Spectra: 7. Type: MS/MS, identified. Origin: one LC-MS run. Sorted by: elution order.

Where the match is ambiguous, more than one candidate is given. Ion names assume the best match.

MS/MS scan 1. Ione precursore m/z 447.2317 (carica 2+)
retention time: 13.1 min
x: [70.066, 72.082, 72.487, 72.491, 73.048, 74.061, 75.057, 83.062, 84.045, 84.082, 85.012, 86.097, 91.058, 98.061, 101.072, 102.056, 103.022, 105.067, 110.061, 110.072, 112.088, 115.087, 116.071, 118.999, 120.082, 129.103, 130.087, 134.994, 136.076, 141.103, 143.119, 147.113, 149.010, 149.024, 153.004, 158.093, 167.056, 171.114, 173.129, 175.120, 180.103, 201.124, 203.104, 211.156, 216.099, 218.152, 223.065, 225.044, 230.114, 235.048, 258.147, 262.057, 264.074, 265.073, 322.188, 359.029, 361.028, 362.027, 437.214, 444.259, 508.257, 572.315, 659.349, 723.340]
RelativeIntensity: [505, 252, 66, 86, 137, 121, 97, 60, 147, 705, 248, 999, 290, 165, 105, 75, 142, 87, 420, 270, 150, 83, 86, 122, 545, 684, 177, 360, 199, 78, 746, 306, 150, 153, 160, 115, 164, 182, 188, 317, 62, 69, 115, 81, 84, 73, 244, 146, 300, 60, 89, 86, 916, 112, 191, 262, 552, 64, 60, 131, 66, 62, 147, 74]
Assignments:
86.097	L/I immonium
143.119	a2
175.120	y1
72.082	V immonium
171.114	b2
112.088	R-NH3 immonium
659.349	y6-CH4SO
84.045	Q-NH3 immonium
444.259	y4-CH4SO
158.093	y1-NH3
101.072	Q immonium
258.147	b3
508.257	y4
572.315	y5-CH4SO
Ranked matches:
#1 GISQSVM(ox)R, probability 98%
Precursor error: +5.8 ppm
Neutral mass: 892.449 Da

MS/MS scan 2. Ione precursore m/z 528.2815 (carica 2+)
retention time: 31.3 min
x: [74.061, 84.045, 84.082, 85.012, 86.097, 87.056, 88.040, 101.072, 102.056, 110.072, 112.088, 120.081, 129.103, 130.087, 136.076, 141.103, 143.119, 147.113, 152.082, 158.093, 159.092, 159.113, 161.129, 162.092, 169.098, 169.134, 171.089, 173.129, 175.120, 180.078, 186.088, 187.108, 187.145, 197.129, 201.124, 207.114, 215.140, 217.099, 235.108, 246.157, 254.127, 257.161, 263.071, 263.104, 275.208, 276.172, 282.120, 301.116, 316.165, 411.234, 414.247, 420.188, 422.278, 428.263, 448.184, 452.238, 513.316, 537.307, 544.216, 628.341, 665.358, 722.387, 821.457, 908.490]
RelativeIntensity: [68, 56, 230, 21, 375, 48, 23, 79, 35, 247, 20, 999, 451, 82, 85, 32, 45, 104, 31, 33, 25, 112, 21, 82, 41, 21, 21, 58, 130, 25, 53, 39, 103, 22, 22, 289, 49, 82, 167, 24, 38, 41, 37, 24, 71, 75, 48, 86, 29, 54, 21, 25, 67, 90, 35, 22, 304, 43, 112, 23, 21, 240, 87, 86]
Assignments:
120.081	F immonium
129.103	y1-H2O
207.114	a2
722.387	y6
84.082	K-NH3 immonium
235.108	b2
147.113	y1
821.457	y7
908.490	y8
301.116	int(GQD)
130.087	y1-NH3
217.099	b2-H2O
101.072	Q immonium
275.208	y2
422.278	y3
84.045	Q-NH3 immonium
411.234	y7++
537.307	y4
448.184	int(GQDF)
316.165	b3-H2O
88.040	D immonium
665.358	y5
Ranked matches:
#1 FSVGQDFKK, probability 99%
Precursor error: +3.5 ppm
Neutral mass: 1054.548 Da

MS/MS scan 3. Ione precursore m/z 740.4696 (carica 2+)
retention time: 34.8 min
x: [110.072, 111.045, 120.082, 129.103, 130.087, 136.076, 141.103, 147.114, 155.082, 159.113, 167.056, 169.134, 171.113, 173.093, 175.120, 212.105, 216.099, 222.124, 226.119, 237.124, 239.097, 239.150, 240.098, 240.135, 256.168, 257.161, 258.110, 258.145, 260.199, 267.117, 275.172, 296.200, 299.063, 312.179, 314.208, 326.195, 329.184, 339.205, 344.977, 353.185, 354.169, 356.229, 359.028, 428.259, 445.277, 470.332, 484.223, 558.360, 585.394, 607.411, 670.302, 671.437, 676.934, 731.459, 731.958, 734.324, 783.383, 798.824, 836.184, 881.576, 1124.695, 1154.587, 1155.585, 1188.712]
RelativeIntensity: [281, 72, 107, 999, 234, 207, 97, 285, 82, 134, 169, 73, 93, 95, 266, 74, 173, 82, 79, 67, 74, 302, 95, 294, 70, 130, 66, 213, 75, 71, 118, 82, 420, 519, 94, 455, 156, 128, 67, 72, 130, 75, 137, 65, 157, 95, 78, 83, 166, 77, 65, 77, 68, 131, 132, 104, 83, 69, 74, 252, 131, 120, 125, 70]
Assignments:
129.103	y1-H2O
239.150	b2-H2O
240.135	b2-NH3
147.114	y1
881.576	y8
130.087	y1-NH3
258.145	y2-NH3
445.277	y4
731.958	parent-NH3++
1124.695	y10
731.459	parent-H2O++
257.161	b2
339.205	b3-NH3
275.172	y2
558.360	y5
671.437	y6
356.229	b3
1188.712	b11-NH3
428.259	y4-NH3
Ranked matches:
#1 QKVDKPILIGIQK, probability 99%
Precursor error: +4.2 ppm
Neutral mass: 1478.925 Da

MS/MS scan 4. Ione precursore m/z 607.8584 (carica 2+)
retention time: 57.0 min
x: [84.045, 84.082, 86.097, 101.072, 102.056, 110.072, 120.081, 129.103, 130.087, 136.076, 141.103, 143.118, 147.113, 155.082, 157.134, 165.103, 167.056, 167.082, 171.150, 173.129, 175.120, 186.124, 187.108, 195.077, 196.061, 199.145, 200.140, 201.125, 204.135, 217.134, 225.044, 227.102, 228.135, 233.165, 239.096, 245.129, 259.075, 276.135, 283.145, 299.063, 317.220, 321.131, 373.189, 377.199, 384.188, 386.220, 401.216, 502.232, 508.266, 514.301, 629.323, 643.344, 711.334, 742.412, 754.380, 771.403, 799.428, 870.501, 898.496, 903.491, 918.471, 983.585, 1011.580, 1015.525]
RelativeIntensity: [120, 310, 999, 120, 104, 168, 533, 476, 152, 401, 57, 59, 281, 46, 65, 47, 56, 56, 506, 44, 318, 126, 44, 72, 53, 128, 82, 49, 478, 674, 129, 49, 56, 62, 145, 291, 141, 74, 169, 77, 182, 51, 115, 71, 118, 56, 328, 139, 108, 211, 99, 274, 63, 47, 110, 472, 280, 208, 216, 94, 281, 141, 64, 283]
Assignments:
86.097	L/I immonium
204.135	y2
129.103	y1-H2O
84.082	K-NH3 immonium
147.113	y1
799.428	b9
898.496	b10
870.501	a10
317.220	y3
130.087	y1-NH3
983.585	a11
186.124	y2-H2O
629.323	b7
1011.580	b11
742.412	b8
187.108	y2-NH3
Ranked matches:
#1 GRGGMGLLGVIGK, probability 99%
Precursor error: +4.7 ppm
Neutral mass: 1213.702 Da
Probable second peptide in the scan: VVPFQEIPER (2+), giving y1 175.120, b2 199.145, y3 401.216, y4 514.301, y5 643.344, y6 771.403, y7 918.471, y8 1015.525

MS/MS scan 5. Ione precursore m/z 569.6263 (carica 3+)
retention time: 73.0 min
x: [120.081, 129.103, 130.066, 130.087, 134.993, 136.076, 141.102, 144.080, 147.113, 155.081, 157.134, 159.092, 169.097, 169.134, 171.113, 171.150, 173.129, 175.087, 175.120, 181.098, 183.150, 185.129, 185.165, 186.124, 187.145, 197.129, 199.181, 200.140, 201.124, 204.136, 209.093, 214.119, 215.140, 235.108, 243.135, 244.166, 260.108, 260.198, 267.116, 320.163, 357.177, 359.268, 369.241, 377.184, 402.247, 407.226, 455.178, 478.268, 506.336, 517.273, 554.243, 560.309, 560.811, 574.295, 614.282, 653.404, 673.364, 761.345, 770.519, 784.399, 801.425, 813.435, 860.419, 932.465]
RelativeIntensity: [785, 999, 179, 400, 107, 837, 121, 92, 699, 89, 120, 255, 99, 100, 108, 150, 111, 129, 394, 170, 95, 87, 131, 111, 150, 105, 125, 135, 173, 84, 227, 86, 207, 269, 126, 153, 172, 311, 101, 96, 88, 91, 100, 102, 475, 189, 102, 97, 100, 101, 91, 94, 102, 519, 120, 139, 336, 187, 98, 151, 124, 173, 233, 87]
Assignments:
136.076	Y immonium
574.295	y6
402.247	y4
175.120	y1
673.364	y7
215.140	a2
784.399	y8-NH3
243.135	b2
801.425	y8
517.273	y5
320.163	int(VGY)
357.177	b3
932.465	y9
Ranked matches:
#1 LENVGYVMQVGDGVAR, probability 99%
Precursor error: +6.6 ppm
Neutral mass: 1705.857 Da

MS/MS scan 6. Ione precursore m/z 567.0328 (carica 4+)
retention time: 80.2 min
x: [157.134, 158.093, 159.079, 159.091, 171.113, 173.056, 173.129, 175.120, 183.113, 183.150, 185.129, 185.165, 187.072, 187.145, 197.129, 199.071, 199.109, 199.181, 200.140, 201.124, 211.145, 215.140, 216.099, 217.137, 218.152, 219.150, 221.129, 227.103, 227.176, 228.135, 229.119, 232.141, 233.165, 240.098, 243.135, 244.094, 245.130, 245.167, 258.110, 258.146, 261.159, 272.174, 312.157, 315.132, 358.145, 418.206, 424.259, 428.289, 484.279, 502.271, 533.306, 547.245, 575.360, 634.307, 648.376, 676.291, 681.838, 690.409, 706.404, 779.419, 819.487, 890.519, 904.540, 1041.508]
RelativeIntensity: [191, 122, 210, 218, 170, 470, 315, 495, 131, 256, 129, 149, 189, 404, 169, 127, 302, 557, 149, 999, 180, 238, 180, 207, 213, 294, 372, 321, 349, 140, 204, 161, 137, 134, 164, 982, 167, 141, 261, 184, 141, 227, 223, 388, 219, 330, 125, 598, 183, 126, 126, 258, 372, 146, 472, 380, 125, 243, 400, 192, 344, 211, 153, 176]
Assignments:
199.181	a2
648.376	y5
227.176	b2
779.419	y6
258.146	y2-H2O
484.279	b4
1041.508	y8
634.307	y10++
533.306	y4-H2O
Ranked matches:
#1 IIEQINEGTPEMMMPFKEK, probability 90%
Precursor error: +5.7 ppm
Neutral mass: 2264.102 Da

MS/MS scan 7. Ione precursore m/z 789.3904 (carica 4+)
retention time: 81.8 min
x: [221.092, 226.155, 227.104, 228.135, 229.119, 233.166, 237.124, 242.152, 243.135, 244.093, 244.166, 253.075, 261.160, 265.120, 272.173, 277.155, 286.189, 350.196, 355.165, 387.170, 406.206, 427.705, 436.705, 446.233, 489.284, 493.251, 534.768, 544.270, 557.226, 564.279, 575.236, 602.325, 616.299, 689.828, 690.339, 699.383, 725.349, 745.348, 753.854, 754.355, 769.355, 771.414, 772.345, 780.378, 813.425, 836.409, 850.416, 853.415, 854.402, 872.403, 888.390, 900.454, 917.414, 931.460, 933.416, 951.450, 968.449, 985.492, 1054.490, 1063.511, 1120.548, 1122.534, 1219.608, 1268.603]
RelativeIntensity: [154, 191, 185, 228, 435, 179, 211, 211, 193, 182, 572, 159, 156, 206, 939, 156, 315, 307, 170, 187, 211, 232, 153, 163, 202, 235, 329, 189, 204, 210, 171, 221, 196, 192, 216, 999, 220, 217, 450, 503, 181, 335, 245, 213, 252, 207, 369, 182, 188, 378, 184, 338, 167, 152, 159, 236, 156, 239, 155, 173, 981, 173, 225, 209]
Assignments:
699.383	y7
1120.548	y11
754.355	b14++ isotope
753.854	b14++
229.119	int(VE)
872.403	b8
900.454	y9
534.768	b10-H2O++
350.196	y7++
813.425	y8
985.492	b9
493.251	b9++
427.705	b8-H2O++
228.135	int(LN)
1219.608	y12
602.325	y6
725.349	b13++
745.348	b14-NH3++
237.124	int(TY-CO)
1268.603	b24-NH3++
265.120	int(TY)
557.226	b5-H2O
616.299	b11-H2O++
689.828	b12++
854.402	b8-H2O
387.170	b7++
853.415	y17++
1063.511	y10
575.236	b5
446.233	y4
968.449	b18++
221.092	int(GY)
436.705	b8++
Ranked matches:
#1 EGHHNPTVITYEAGMLNAVGYSNPGVEAAR, probability 90%
Precursor error: +12.3 ppm
Neutral mass: 3153.532 Da

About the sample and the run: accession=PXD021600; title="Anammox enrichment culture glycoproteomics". The study covers Candidatus Kuenenia stuttgartensis and Candidatus Brocadia sapporoensis. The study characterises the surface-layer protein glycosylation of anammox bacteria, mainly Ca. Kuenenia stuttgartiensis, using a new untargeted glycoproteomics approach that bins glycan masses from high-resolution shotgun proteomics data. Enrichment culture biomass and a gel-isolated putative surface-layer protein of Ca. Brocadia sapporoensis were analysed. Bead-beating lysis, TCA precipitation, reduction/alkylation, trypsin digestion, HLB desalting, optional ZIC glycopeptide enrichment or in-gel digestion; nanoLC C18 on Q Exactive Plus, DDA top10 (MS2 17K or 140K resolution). Recorded for this sample: material: enrichment culture biomass. The proteins had been digested by trypsin. Fragmentation technique: HCD.